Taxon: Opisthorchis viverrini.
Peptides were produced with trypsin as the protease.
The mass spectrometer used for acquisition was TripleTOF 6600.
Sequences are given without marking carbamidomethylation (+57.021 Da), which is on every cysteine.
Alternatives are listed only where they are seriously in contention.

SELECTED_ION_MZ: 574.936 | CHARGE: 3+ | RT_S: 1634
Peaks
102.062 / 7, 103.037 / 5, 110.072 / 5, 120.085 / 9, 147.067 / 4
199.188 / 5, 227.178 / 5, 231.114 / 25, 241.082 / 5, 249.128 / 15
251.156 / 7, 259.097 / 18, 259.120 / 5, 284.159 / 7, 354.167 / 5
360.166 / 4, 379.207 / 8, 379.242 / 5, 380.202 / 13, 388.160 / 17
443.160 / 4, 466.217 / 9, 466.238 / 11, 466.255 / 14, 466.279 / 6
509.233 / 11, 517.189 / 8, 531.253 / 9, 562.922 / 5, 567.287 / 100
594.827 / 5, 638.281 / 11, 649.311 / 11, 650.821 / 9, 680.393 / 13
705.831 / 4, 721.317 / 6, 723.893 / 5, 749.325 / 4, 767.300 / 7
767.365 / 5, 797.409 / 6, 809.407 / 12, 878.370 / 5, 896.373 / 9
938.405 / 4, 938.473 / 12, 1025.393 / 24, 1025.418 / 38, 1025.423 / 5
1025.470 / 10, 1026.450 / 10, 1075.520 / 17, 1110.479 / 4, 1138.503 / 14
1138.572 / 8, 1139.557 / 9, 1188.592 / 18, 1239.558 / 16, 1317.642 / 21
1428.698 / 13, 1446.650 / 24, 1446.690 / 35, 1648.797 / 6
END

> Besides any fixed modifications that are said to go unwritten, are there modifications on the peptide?
No, nothing to report.

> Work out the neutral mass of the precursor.
Subtract 1.00728 from the m/z and multiply the result by 3: 1721.786 Da.

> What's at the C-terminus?
Residue: arginine (R).

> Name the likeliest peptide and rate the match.
- EFEELHEEITSGFR, probability 99%

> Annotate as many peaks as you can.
[(110.072, "H immonium"), (241.082, "int. EE-H2O"), (249.128, "a2"), (259.097, "int. EE"), (379.207, "y3"), (388.160, "b3-H2O"), (466.238, "y4"), (509.233, "int. EELH"), (517.189, "b4-H2O"), (567.287, "y5"), (594.827, "y10^2"), (650.821, "y11-NH3^2"), (680.393, "y6"), (767.365, "b6-H2O"), (797.409, "y13^2"), (809.407, "y7"), (896.373, "b7-H2O"), (938.473, "y8"), (1025.423, "b8-H2O"), (1075.520, "y9"), (1138.503, "b9-H2O"), (1188.592, "y10"), (1239.558, "b10-H2O"), (1317.642, "y11"), (1428.698, "y12-H2O"), (1446.690, "y12")]

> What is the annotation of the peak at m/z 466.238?
The peak at m/z 466.238 comes from y4, that is, the last 4 residues (SGFR), charge 1+.

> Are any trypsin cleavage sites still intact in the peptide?
No, none.

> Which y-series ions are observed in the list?
y3, y4, y5, y6, y7, y8, y9, y10, y11, y12 and y13.

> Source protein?
H(+)-transporting two-sector ATPase (T265_07348, A0A075ABU7), residues 561 to 574; it is shared, with other genes numbering 1.